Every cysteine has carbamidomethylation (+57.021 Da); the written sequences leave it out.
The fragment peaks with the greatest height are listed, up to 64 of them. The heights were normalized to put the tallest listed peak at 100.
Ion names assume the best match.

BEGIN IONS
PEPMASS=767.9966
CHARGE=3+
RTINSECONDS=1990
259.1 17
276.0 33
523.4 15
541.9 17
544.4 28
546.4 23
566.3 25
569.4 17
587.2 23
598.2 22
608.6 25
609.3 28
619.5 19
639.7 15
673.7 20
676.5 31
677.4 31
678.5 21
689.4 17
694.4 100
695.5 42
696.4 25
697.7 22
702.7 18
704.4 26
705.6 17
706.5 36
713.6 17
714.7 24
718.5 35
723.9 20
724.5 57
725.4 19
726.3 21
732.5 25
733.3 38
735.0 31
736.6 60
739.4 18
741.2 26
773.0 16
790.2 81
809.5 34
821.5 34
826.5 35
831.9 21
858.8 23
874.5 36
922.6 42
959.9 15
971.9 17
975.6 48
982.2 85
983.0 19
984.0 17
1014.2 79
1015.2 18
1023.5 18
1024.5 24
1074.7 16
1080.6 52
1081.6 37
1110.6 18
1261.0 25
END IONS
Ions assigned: 566.3 -> y4, 694.4 -> y5 +Q, 809.5 -> y6 +D, 922.6 -> y7 +L, 1110.6 -> y9 +TS, 790.2 -> y13(2+), 858.8 -> y14(2+) +H, 1014.2 -> y17(2+) +SSH, 276.0 -> b2 +FQ, 587.2 -> b5 +SSH, 724.5 -> b6 +H, 821.5 -> b7 +P, 523.4 -> b9(2+) +SD(na), 732.5 -> y12-H2O(2+), 569.4 -> b5-H2O, 706.5 -> b6-H2O, 676.5 -> y17(3+) or y5-H2O, 695.5 -> y5+i, 725.4 -> b6+i
Suggested sequence: FQSSHHPSDM(ox)TSLDQYVER with a sodium ion in place of a proton (+21.982 Da); the site is not settled
Chance of being right: 90%

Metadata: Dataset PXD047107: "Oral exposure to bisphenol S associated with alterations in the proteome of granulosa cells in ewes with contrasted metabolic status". Taxon: Ovis aries. Sample details: strain: Ile-de-France; material: granulosa cells from preovulatory follicles; fraction: gel band 1. Proteins were cut into peptides with trypsin. What were the spectra measured on? LTQ Orbitrap Velos. Fragment tolerance: 0.5 m/z.